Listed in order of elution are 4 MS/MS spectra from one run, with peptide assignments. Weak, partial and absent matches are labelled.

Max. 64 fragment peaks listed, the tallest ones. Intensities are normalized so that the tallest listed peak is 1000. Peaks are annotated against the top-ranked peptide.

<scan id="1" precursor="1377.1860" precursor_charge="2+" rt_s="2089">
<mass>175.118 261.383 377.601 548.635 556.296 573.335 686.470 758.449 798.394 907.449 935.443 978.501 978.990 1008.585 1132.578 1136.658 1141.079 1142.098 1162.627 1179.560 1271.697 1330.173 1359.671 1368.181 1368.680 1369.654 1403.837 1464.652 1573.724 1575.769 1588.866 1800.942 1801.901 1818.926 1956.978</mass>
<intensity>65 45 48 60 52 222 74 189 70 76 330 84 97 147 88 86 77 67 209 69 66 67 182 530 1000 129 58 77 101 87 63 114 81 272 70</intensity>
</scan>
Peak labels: y1 +R 175.118; y5 573.335; y7 +GK 758.449; y9 +HI 1008.585; y10 +Q 1136.658; y17 1818.926; y18++ +H 978.501; y21++ +PVE 1141.079; b8 798.394; b9 +H 935.443; b11 +PF 1179.560; b15 1464.652; y11-H2O 1271.697; y17-H2O 1800.942; y17-NH3 1801.901; y21-NH3++ 1132.578; a9 907.449; parent-H2O++ 1368.181; parent-NH3++ 1368.680
Candidate: GVAMNPVEHPFGGGNH(+15.99)QHIGKPSTIR
Certainty: 35%

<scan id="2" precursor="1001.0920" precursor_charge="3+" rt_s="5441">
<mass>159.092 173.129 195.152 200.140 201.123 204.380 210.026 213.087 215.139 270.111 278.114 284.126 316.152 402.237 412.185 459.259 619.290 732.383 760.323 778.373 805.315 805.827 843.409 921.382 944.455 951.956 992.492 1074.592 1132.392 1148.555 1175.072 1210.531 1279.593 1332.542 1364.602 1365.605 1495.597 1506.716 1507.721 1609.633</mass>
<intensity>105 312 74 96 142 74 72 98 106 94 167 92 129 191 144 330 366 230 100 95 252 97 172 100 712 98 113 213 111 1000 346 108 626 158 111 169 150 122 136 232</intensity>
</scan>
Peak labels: y4 402.237; y5 +G 459.259; y6 +C(+57.02) 619.290; y7 +I 732.383; y9 +PD 944.455; y11 +FG 1148.555; y12 +M 1279.593; y14 +NI 1506.716; b2 +SL 201.123; b3 +D 316.152; b14 1609.633; b14++ 805.315; a2 173.129; int(PD) 213.087; int(GPD) 270.111; int(YN) 278.114; y14 iso1 1507.721
Candidate: SLDQTDM(+15.99)HGDSEYNIMFGPDIC(+57.02)GPGTK
Certainty: 85%

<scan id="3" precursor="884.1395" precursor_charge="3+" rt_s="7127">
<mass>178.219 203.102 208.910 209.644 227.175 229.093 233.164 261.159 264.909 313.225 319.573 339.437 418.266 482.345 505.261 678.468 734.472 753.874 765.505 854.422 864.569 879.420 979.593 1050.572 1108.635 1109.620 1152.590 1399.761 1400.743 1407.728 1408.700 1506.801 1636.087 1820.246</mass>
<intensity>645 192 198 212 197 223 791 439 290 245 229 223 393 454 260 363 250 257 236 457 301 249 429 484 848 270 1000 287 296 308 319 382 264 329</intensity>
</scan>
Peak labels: y5 505.261; y8 +YSV 854.422; y11 +GQL 1152.590; b4 482.345; b6 +PV 678.468; b7 +S 765.505; b8 +V 864.569; b9 +D 979.593; b10 +E 1108.635; b12 +YQ 1399.761; b4-NH3++ 233.164; int(IL) 227.175
Candidate: RVILPVSVDEYQVGQLYSVAEASK
Certainty: 90%

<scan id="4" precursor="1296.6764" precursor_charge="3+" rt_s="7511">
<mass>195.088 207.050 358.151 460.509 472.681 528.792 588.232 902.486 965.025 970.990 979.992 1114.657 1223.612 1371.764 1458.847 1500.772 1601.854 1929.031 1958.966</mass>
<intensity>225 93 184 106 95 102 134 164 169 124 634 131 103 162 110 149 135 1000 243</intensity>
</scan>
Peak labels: none made
Candidate: unknown

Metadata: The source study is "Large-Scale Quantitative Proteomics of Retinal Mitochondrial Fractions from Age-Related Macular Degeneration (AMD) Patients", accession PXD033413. The biological material was derived from Homo sapiens. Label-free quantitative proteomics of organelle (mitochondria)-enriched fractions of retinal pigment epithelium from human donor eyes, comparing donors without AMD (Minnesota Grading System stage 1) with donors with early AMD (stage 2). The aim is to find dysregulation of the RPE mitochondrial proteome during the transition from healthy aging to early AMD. Sample conditions: material: retinal pigment epithelium, organelle-enriched fraction; clinical group: early AMD (Minnesota Grading System stage 2). enzyme=trypsin. Instrument = Orbitrap Fusion Lumos.